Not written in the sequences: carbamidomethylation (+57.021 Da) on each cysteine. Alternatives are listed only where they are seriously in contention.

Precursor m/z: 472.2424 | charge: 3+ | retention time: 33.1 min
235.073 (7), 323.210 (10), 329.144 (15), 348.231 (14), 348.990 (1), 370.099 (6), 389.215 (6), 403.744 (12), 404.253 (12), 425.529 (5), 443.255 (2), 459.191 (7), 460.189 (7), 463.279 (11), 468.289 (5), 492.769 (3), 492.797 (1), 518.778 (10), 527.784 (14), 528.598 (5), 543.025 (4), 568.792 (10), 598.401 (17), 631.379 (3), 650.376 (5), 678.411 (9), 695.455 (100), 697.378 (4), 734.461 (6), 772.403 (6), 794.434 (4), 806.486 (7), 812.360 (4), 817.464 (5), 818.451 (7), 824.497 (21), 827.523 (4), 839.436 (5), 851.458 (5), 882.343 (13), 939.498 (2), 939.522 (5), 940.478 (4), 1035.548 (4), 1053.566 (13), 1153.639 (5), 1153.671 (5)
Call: MMVNDEPPKVVR
Posterior probability: 0.90
Other contenders: none close
Modifications: none
Theoretical neutral mass: 1413.7108 Da
Share of listed intensity explained: 51%
Bonds covered: 5 of 11
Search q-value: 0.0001
From protein: Multicopper oxidase, type 3 (Fjoh_3078, A5FFC4)
Protein positions: 124-135
Taxon: Flavobacterium johnsoniae
Order not shown by the fragments: M1-V3, P8-R12
Peak identities: 695.455 (y6) | 824.497 (y7) | 598.401 (y5) | 329.144 (VND internal) | 348.231 (y6++) | 1053.566 (y9) | 403.744 (y7-H2O++) | 518.778 (y9-NH3++) | 806.486 (y7-H2O) | 939.522 (y8) | 1035.548 (y9-H2O)

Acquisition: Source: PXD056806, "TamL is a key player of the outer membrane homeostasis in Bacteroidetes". The sample material stems from Flavobacterium johnsoniae. Recorded for this sample: medium: CYE medium. Enzyme used for proteolysis: trypsin. MS instrument: timsTOF Pro.